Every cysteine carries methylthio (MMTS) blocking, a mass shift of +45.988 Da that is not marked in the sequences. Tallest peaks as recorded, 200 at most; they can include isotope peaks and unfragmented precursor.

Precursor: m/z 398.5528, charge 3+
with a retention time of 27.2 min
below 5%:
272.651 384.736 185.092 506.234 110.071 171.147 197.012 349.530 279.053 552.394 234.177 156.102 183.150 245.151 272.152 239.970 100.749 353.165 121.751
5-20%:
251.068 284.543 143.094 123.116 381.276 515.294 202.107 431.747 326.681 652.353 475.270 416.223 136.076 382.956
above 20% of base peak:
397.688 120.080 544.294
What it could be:
1) FPSPIHVSGPR (99%)
Mods: none
Monoisotopic mass: 1192.6353 Da
Precursor mass error: +1.1 ppm
Bonds covered: 6 of 10
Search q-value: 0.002
From protein: Diamine oxidase [copper-containing] (AOC1, P19801)
Organism: Homo sapiens
Neutral mass: 1192.637 Da
Labelled peaks: 120.08 is immonium F, 515.29 is y5, 431.75 is y8²⁺, 326.68 is y6²⁺, 652.35 is y6, 475.27 is y9²⁺, 416.22 is y4, 110.07 is immonium H, 349.53 is y10³⁺

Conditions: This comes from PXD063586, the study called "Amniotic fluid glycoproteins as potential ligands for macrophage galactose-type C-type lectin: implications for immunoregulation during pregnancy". The sample was sourced from Homo sapiens. The sample: material: amniotic fluid. Protease for the digest: trypsin. The measurements were made on Orbitrap Exploris 480.